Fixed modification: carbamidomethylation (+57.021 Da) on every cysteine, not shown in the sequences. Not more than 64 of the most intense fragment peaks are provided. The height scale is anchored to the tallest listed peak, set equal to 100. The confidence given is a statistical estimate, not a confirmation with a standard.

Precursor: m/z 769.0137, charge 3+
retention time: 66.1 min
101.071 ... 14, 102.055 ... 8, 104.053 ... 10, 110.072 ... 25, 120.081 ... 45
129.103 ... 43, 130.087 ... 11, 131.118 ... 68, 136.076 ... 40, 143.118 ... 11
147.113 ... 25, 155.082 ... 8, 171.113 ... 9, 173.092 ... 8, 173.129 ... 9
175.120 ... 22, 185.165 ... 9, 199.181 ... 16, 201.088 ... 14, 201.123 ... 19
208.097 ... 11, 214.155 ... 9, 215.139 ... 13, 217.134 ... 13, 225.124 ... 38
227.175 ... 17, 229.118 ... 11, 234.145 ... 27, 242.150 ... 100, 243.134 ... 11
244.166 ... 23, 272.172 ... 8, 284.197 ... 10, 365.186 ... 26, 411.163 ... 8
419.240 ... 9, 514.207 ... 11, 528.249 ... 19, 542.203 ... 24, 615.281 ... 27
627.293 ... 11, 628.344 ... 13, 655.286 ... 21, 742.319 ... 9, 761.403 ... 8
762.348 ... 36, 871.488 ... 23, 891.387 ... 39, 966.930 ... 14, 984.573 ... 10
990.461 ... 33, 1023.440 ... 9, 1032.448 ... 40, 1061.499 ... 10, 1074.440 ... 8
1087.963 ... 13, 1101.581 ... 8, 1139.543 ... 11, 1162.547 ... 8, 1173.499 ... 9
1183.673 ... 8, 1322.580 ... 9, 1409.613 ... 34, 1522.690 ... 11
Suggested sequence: LQMTDGHISCTAVEFSYMSK (confidence 0.99)
PTMs: only the fixed ones | Formula: C98H153N25O33S3 | Calculated mass: 2304.0225 Da | Precursor error: -1.4 ppm | Share of listed intensity explained: 66% | Backbone bonds with an ion: 15 of 19 | From protein: Tudor domain-containing protein 3 (TDRD3, Q9H7E2) | Location: 4-23 | Taxon: Homo sapiens | Precursor neutral mass: 2304.019 Da | Residues whose order the peaks leave open: L1-Q2, T4-H7
Annotation: 101.07 -> imm Q | 102.06 -> imm E | 104.05 -> imm M | 110.07 -> imm H | 120.08 -> imm F | 129.10 -> y1-H2O | 130.09 -> y1-NH3 | 136.08 -> imm Y | 143.12 -> AV-CO internal | 147.11 -> y1 | 155.08 -> TA-H2O internal | 171.11 -> AV internal | 173.09 -> TA internal | 173.13 -> IS-CO internal | 201.12 -> IS internal | 214.16 -> a2 | 225.12 -> b2-NH3 | 229.12 -> VE internal | 234.15 -> y2 | 242.15 -> b2 | 365.19 -> y3 | 411.16 -> TDGH internal | 528.25 -> y4 | 615.28 -> y5 | 762.35 -> y6 | 891.39 -> y7 | 966.93 -> y17^2+ | 990.46 -> y8 | 1023.44 -> y18-H2O^2+ | 1032.45 -> y18^2+ | 1061.50 -> y9 | 1087.96 -> y19-NH3^2+ | 1162.55 -> y10 | 1322.58 -> y11 | 1409.61 -> y12 | 1522.69 -> y13

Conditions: This sample is of Homo sapiens origin. The sample: material: kidney tissue; method: LC-MS/MS, Q Exactive HF. Protease used: trypsin. The data were collected using HCD fragmentation.